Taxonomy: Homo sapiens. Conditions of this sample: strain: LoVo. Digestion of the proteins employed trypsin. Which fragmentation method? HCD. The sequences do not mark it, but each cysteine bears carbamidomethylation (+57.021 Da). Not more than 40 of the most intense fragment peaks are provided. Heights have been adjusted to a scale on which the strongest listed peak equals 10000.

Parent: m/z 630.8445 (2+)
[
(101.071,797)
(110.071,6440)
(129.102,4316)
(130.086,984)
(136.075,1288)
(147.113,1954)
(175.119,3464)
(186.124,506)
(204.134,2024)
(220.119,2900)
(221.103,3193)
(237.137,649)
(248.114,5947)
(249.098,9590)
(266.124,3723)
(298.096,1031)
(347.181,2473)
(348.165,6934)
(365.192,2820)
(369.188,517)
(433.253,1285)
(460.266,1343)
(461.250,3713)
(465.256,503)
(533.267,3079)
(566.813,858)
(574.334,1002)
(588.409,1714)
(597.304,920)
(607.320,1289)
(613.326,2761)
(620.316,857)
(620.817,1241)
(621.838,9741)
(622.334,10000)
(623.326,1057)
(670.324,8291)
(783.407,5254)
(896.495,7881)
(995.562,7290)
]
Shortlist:
1) QHVLIHTQER: confident, 99%
Modified residues: none | Formula: C54H89N19O16 | Monoisotopic mass: 1259.6735 Da | Error: +0.8 ppm | Intensity explained: 76% | Source protein: PR domain zinc finger protein 4 (PRDM4, Q9UKN5) | Location: 691-700 | Species: Homo sapiens | Measured neutral mass: 1259.674 Da | Order not shown by the fragments: T7-E9
Labelled peaks:
[
(101.071,797) <a1+>
(110.071,6440) <immonium H>
(129.102,4316) <unknown>
(130.086,984) <unknown>
(136.075,1288) <unknown>
(147.113,1954) <unknown>
(175.119,3464) <y1+>
(186.124,506) <unknown>
(204.134,2024) <unknown>
(220.119,2900) <unknown>
(221.103,3193) <unknown>
(237.137,649) <unknown>
(248.114,5947) <b2-H2O+>
(249.098,9590) <b2-NH3+>
(266.124,3723) <b2+>
(298.096,1031) <unknown>
(347.181,2473) <b3-H2O+>
(348.165,6934) <b3-NH3+>
(365.192,2820) <b3+>
(369.188,517) <unknown>
(433.253,1285) <unknown>
(460.266,1343) <b4-H2O+>
(461.250,3713) <b4-NH3+>
(465.256,503) <unknown>
(533.267,3079) <y4+>
(566.813,858) <y9++>
(574.334,1002) <b5-NH3+>
(588.409,1714) <unknown>
(597.304,920) <unknown>
(607.320,1289) <unknown>
(613.326,2761) <unknown>
(620.316,857) <unknown>
(620.817,1241) <unknown>
(621.838,9741) <parent-H2O++>
(622.334,10000) <parent-NH3++>
(623.326,1057) <unknown>
(670.324,8291) <y5+>
(783.407,5254) <y6+>
(896.495,7881) <y7+>
(995.562,7290) <y8+>
]